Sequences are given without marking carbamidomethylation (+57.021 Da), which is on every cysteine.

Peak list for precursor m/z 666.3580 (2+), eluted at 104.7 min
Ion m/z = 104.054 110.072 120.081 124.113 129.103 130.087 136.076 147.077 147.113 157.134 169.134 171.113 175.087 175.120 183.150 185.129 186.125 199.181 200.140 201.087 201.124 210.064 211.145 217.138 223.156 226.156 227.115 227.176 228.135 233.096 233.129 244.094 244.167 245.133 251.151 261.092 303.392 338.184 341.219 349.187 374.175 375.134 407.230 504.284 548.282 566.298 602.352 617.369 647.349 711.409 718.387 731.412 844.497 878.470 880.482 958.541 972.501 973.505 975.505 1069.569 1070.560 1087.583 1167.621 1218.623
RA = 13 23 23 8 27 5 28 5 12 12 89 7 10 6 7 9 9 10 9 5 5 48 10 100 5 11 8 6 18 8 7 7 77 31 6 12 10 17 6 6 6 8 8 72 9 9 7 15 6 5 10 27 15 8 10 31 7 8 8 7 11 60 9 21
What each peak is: {"147.113": "y1", "244.167": "y2", "407.230": "y3", "504.284": "y4", "617.369": "y5", "731.412": "y6", "844.497": "y7", "958.541": "y8", "1087.583": "y9", "1218.623": "y10", "245.133": "b2", "374.175": "b3", "129.103": "y1-H2O", "130.087": "y1-NH3", "226.156": "y2-H2O", "1069.569": "y9-H2O", "1070.560": "y9-NH3", "217.138": "a2", "183.150": "internal LP-CO", "200.140": "internal NL-CO", "211.145": "internal LP", "228.135": "internal NL", "233.096": "internal ME-CO", "244.094": "internal EN", "261.092": "internal ME", "341.219": "internal LNL", "375.134": "internal MEN", "104.054": "immonium M", "136.076": "immonium Y"}
Peptide candidates:
1) IMENLNLPYPK [confident]
Modifications: none
Calculated mass: 1330.6955 Da
Precursor error: +4.5 ppm
Matched intensity: 61%
Cleavages seen: 10 of 10
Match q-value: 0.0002
Species: Drosophila melanogaster
Observed mass: 1330.701 Da

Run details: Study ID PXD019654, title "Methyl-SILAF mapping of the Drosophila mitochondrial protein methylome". Sample: Drosophila melanogaster. Larvae grown on holidic food with light or isotope-labelled serine; total larval proteins reduced, alkylated, trypsin-digested, desalted on C18; LC-MS/MS on Q Exactive HF. Proteins were digested with trypsin. Fragmentation was done with HCD.